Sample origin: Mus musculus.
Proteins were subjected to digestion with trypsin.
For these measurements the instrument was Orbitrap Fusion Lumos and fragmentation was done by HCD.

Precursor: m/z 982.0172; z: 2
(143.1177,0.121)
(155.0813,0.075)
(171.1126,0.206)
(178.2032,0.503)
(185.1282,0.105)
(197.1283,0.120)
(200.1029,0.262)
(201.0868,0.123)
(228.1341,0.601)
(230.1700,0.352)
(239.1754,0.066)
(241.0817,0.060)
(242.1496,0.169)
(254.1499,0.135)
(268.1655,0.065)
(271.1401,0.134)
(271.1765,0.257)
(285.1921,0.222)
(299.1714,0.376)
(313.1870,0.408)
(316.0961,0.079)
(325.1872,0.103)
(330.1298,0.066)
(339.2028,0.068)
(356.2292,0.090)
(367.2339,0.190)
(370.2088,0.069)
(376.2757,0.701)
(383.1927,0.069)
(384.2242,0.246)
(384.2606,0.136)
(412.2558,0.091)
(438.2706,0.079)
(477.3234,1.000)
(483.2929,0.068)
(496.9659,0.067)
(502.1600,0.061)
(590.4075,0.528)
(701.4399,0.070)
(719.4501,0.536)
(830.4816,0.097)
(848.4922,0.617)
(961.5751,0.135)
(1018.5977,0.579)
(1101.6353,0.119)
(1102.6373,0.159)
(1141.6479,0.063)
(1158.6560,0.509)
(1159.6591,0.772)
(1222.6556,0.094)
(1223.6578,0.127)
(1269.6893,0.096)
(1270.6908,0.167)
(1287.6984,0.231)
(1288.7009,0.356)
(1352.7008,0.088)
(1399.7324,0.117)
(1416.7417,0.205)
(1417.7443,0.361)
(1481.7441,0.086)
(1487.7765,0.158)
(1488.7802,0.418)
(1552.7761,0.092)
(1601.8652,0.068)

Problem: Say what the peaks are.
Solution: [(143.1177, "a2"), (171.1126, "b2"), (185.1282, "int(AL)"), (200.1029, "int(AGA)"), (201.0868, "int(AE)"), (228.1341, "b3"), (230.1700, "tag ion"), (242.1496, "int(GAL)"), (271.1765, "a4"), (299.1714, "b4"), (313.1870, "int(AGAL)"), (330.1298, "int(AEE)"), (376.2757, "y1"), (384.2606, "a5"), (412.2558, "b5"), (477.3234, "y2"), (483.2929, "b6"), (590.4075, "y3"), (701.4399, "y4-H2O"), (719.4501, "y4"), (830.4816, "y5-H2O"), (848.4922, "y5"), (961.5751, "y6"), (1018.5977, "y7"), (1101.6353, "y8-CH4SO"), (1102.6373, "y8-CH4SO iso1"), (1158.6560, "y9-CH4SO"), (1222.6556, "y9"), (1223.6578, "y9 iso1"), (1287.6984, "y10-CH4SO"), (1288.7009, "y10-CH4SO iso1"), (1416.7417, "y11-CH4SO"), (1487.7765, "y12-CH4SO")]

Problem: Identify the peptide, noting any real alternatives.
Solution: VAGALAEEGM[Oxidation]GLEEITK[TMT6plex] [99%]

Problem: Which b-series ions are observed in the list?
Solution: b2, b3, b4, b5 and b6.

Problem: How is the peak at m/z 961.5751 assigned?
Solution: The ion y6 accounts for m/z 961.5751: the last 6 residues (LEEITK), charge 1+.